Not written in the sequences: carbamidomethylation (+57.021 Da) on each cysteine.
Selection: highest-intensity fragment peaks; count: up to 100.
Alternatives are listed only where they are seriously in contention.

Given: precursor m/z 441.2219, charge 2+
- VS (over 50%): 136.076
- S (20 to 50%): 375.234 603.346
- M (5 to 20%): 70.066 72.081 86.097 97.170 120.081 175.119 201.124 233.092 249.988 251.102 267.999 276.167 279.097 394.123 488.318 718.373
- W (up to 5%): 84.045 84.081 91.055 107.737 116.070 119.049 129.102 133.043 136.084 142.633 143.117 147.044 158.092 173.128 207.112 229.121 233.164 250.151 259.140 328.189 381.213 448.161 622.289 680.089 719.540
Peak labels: y(1) +R at 175.119, y(2) +T at 276.167, y(3) +V at 375.234, y(4) +I at 488.318, y(5) +D at 603.346, y(6) +D at 718.373, b(2) +YD at 279.097, b(3) +D at 394.123, y(1)-NH3 at 158.092, y(2)-NH3 at 259.140, a(2) at 251.102, int. VT-CO at 173.128, int. VT at 201.124, int. DIV at 328.189, imm V at 72.081, imm L/I at 86.097, imm Y at 136.076
Call: YDDIVTR - firm, 99%
Mods: none | Molecular formula: C38H60N10O14 | Calculated mass: 880.4290 Da | Backbone bonds with an ion: 6 of 6 | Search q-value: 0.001

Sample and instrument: The sample was taken from Homo sapiens. Experimental condition: material: hair. Proteins were subjected to digestion with trypsin. The peptide ions were fragmented by HCD; the mass spectrometer was Q Exactive.